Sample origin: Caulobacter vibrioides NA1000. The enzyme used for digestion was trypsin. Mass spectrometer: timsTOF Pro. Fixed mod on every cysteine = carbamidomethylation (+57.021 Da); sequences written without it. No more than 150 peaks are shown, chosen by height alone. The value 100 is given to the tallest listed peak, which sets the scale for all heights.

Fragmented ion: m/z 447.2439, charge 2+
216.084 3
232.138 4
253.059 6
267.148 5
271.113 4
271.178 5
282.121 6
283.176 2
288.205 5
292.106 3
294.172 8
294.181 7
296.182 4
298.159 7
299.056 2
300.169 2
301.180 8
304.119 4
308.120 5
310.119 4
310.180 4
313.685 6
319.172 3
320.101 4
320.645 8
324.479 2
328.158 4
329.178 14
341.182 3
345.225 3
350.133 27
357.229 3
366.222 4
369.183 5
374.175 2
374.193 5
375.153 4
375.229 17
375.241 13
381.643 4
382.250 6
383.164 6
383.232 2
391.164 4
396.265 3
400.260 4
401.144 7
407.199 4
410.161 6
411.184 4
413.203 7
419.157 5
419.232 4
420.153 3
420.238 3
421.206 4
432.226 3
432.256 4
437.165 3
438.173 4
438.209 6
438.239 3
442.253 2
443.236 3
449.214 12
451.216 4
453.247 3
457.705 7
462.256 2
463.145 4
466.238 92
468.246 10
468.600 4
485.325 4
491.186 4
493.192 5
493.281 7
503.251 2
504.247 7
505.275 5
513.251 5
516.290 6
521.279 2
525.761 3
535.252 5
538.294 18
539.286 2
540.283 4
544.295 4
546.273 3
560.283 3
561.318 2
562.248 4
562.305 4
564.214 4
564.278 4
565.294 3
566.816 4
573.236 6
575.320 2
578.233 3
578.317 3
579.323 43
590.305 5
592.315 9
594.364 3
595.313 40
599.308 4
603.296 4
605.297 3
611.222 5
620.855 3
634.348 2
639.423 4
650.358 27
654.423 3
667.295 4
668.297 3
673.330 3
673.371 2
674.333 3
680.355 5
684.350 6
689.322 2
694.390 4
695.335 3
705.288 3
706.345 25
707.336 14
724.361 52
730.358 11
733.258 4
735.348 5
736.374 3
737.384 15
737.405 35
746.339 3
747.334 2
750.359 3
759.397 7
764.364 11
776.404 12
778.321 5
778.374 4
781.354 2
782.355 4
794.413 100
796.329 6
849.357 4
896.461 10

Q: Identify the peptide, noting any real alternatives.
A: VGSALFGSR 99%

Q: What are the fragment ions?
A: 319.17 = y3, 466.24 = y4, 579.32 = y5, 650.36 = y6, 737.38 = y7, 794.41 = y8, 575.32 = b6, 449.21 = y4-NH3, 561.32 = y5-H2O, 562.31 = y5-NH3, 776.40 = y8-H2O, 438.24 = precursor-H2O 2+, 329.18 = internal GSAL